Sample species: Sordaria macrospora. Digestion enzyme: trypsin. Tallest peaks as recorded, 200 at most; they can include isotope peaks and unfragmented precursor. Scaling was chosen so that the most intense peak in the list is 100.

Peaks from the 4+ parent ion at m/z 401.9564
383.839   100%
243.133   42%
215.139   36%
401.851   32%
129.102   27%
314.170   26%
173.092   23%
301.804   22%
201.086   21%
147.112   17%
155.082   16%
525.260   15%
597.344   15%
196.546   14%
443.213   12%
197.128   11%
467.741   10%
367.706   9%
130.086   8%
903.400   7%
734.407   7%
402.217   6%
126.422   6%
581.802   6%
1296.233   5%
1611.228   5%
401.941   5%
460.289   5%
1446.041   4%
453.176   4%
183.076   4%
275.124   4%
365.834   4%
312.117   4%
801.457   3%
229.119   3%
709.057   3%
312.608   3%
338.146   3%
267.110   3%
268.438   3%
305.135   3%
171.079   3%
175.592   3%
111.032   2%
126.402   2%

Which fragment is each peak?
[(147.112, "y1 +K"), (460.289, "y4 +ANK"), (597.344, "y5 +H"), (734.407, "y6 +H"), (367.706, "y6²⁺"), (467.741, "y8²⁺ +AE"), (525.260, "y9²⁺ +D"), (581.802, "y10²⁺ +I"), (243.133, "b2 +LE"), (314.170, "b3 +A"), (443.213, "b4 +E"), (129.102, "y1-H2O"), (130.086, "y1-NH3"), (215.139, "a2"), (338.146, "int(AEH)")]

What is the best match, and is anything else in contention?
LEAEIDAEHHANKK
P(correct): 99%

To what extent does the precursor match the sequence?
The calculated m/z is 401.9561, so the error is +0.7 ppm.

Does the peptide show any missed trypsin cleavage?
1 found, after K13.

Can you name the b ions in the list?
b2, b3 and b4.

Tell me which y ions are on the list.
y1, y4, y5, y6, y8, y9 and y10.